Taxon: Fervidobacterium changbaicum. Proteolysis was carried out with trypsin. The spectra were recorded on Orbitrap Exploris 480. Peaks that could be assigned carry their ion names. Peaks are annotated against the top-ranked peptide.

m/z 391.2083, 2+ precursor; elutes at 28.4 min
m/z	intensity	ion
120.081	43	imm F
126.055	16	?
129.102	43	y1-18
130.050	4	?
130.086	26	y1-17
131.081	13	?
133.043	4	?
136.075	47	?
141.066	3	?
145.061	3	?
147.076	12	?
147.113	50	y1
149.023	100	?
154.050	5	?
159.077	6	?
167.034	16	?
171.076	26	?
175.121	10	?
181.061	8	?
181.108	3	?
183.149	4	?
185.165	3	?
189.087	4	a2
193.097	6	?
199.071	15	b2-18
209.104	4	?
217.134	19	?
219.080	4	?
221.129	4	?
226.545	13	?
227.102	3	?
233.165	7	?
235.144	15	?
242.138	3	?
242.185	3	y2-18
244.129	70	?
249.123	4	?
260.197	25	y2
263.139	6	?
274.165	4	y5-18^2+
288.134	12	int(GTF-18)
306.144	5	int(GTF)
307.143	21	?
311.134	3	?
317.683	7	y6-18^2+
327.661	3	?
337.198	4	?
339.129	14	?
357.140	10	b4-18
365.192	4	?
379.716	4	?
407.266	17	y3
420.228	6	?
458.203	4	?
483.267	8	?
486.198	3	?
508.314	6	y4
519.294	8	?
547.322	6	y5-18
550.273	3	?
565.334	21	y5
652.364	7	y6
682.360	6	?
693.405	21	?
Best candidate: ESGTFLK
Posterior probability: 0.99
Modified residues: none; Formula: C35H56N8O12; Theoretical neutral mass: 780.4018 Da; Precursor error: +0.4 ppm; Intensity explained: 36%; Cleavages seen: 6 of 6; From protein: Maltodextrin glycosyltransferase (CBS1_04655, A0ABX5QSK9); Observed mass: 780.402 Da; Order taken from the database: none